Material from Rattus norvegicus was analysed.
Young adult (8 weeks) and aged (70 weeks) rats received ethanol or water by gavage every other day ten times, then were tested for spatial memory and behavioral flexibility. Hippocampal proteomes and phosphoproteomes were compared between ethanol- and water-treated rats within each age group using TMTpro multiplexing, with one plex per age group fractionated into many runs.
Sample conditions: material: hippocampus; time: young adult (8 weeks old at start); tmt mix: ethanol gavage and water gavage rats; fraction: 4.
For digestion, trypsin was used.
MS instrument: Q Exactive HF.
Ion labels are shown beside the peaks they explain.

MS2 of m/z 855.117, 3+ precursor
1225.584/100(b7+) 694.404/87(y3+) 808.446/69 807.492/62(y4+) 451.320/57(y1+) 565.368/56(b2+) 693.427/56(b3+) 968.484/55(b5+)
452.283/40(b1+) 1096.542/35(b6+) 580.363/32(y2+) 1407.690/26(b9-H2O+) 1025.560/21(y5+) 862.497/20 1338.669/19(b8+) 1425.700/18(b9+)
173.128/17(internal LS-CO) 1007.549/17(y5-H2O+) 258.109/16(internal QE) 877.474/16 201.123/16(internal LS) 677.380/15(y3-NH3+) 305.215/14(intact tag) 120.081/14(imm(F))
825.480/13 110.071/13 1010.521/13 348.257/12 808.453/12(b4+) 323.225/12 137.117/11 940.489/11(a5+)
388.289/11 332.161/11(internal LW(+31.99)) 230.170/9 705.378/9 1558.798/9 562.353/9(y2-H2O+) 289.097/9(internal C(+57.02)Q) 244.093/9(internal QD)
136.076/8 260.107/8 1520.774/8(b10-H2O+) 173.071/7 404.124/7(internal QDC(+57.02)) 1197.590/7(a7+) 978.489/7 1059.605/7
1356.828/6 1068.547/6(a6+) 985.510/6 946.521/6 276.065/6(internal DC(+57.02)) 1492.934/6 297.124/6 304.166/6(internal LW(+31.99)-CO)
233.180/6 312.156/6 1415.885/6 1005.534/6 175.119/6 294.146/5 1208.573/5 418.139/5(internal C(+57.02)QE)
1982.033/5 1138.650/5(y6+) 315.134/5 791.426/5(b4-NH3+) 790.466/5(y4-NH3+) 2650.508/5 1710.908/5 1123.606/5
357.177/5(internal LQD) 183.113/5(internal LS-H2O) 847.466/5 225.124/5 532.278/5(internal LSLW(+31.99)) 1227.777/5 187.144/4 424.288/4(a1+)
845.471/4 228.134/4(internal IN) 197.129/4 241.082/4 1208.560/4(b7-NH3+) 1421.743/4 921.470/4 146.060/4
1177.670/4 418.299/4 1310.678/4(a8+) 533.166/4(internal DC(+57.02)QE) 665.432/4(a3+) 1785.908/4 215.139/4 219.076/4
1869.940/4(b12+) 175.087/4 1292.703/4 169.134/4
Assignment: (+304.21)-FLQDC(+57.02)QELSLW(+31.99)INEK(+304.21) 0.90
Elemental formula: C102[13C]14H181N23[15N]4O35S
Monoisotopic mass: 2562.3285 Da
Bond coverage: 14 of 14
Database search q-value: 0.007
Order taken from the database: none